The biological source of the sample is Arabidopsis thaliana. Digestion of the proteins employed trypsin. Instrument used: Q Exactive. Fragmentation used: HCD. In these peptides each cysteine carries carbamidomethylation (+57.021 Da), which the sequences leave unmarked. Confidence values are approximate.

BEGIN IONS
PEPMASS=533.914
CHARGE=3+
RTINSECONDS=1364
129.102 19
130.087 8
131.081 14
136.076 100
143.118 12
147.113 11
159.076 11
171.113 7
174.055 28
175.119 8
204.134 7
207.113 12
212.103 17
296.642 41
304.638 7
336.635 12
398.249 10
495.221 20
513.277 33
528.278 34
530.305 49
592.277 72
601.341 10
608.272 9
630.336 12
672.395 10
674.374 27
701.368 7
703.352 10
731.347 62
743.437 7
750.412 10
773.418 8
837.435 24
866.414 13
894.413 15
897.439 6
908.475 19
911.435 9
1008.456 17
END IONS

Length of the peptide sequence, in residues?
Its length is 13 residues.

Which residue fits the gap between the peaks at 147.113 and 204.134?
With a residue mass of 57.021, glycine (G) matches the gap of 57.021.

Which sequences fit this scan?
* RLQDW[+31.9898]YNPGSM[+15.9949]GK: probable

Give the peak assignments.
147.113 (y1) | 204.134 (y2) | 495.221 (y5) | 592.277 (y6) | 296.642 (y6^2+) | 398.249 (b3) | 513.277 (b4) | 731.347 (b5) | 894.413 (b6) | 1008.456 (b7) | 129.102 (y1-H2O) | 130.087 (y1-NH3) | 528.278 (y6-CH4SO) | 703.352 (a5) | 866.414 (a6) | 212.103 (NP internal) | 136.076 (immonium Y)

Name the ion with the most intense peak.
m/z: 136.076 | Ion: immonium Y | Description: the immonium ion of tyrosine

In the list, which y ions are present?
y1, y2, y5 and y6.